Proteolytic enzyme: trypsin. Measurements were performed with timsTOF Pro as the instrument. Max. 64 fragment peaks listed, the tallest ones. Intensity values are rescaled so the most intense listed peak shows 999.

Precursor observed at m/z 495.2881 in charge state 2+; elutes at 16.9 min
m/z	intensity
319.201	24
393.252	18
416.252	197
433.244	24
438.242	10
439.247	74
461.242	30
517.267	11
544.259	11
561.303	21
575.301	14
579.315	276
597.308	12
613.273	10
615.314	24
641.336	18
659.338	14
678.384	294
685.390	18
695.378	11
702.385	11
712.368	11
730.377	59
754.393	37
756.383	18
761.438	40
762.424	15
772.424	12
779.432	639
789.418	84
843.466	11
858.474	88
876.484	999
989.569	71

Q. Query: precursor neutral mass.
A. 988.562 Da, i.e. (m/z − 1.00728) × 2.

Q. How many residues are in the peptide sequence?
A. The peptide is 9 residues long.

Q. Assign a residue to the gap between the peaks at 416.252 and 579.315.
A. Observed difference: 163.063. Matching residue: tyrosine (Y). Residue mass: 163.063.

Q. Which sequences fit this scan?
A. IPTVYPTAK [0.99]

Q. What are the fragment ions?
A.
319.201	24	y3
393.252	18	b4-18
416.252	197	y4
433.244	24	?
438.242	10	?
439.247	74	?
461.242	30	int(PTVY)
517.267	11	?
544.259	11	?
561.303	21	y5-18
575.301	14	?
579.315	276	y5
597.308	12	?
613.273	10	?
615.314	24	?
641.336	18	?
659.338	14	int(PTVYPT)
678.384	294	y6
685.390	18	?
695.378	11	?
702.385	11	?
712.368	11	?
730.377	59	?
754.393	37	?
756.383	18	?
761.438	40	?
762.424	15	?
772.424	12	b7
779.432	639	y7
789.418	84	?
843.466	11	b8
858.474	88	y8-18
876.484	999	y8
989.569	71	precursor

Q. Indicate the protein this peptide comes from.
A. 26S protease regulatory subunit 4 (AM587_10004826, W2G0W5), residues 54 to 62.

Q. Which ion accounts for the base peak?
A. At m/z 876.484: y8, corresponding to the last 8 residues (PTVYPTAK), charge 1+.